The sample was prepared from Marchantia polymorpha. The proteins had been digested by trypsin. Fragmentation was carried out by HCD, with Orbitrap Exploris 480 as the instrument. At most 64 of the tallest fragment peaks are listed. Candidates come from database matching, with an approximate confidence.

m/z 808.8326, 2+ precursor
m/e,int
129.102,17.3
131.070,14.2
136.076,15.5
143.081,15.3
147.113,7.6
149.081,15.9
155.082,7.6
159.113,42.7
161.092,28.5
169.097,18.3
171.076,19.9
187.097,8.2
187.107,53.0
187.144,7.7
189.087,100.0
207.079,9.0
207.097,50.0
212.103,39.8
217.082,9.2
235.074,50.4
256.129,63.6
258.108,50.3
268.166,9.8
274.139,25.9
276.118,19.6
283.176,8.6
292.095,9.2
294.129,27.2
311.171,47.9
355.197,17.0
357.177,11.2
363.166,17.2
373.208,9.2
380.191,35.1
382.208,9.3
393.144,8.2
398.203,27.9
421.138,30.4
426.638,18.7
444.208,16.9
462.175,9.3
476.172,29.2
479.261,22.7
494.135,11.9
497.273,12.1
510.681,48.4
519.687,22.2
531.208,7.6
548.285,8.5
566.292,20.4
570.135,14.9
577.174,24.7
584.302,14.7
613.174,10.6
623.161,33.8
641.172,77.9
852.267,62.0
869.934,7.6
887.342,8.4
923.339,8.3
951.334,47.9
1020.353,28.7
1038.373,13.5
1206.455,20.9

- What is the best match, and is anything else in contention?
  M[Oxidation]SGEC[Methylthio]APNVSVSVSTS
ID confidence: confident

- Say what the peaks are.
  207.097: y2
294.129: y3
235.074: b2
292.095: b3
421.138: b4
570.135: b5
641.172: b6
852.267: b8
951.334: b9
1038.373: b10
189.087: y2-H2O
276.118: y3-H2O
171.076: b2-CH4SO
577.174: b6-CH4SO
623.161: b6-H2O
887.342: b9-CH4SO
1020.353: b10-H2O
1206.455: b12-H2O
207.079: a2
393.144: a4
613.174: a6
923.339: a9
256.129: internal SVS-H2O
274.139: internal SVS
311.171: internal PNV
373.208: internal VSVS
382.208: internal APNV
398.203: internal PNVS
497.273: internal PNVSV
584.302: internal PNVSVS